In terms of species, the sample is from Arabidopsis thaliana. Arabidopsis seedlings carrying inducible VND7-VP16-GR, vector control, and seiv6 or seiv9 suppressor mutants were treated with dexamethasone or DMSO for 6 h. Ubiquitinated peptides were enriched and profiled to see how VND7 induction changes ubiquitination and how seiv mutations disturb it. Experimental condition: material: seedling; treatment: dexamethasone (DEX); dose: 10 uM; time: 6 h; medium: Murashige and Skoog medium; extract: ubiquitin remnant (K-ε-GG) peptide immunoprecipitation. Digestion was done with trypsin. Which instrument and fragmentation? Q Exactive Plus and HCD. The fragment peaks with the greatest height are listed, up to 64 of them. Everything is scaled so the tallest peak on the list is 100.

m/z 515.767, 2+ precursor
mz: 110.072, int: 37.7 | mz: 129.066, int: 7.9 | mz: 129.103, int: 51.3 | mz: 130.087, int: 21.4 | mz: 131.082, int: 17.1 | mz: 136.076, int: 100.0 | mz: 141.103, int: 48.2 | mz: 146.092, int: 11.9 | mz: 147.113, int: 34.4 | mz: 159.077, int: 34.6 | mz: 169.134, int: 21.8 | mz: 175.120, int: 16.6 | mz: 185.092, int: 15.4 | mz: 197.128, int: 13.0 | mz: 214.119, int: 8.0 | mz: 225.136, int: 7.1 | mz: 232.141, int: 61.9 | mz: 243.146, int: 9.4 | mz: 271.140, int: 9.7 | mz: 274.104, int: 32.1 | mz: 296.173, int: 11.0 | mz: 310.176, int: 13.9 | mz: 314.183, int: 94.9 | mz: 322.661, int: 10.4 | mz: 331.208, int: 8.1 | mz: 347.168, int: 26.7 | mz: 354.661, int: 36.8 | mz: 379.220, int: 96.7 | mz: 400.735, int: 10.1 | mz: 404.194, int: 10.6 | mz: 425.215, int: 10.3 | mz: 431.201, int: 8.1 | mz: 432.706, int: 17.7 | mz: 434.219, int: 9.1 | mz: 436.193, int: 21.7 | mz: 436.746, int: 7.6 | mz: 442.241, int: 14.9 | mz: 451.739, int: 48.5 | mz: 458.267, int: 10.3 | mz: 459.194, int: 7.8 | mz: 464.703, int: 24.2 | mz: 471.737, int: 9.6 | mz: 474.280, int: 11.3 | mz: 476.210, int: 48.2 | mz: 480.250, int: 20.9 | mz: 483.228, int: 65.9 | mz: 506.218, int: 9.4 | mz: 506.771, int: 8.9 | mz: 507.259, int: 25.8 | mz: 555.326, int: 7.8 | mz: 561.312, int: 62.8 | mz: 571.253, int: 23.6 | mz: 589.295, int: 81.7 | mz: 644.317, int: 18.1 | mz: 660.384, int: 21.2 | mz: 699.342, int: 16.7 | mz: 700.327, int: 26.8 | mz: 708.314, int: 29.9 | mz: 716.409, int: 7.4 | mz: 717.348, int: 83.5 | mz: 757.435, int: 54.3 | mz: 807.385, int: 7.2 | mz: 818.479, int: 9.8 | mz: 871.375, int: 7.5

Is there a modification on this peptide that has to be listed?
Yes, list a diglycine remnant of ubiquitin on K8.

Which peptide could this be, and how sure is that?
#1 TGDPVSGK(+114.04)R (very high)

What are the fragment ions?
mz,ion
175.120,y1
474.280,y3
561.312,y4
660.384,y5
757.435,y6
379.220,y6^2
159.077,b2
274.104,b3
131.082,a2
507.259,precursor-NH3^2

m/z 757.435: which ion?
What appears at m/z 757.435 is y6, namely the last 6 residues (PVSGKR), charge 1+.

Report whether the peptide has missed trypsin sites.
Count: 0.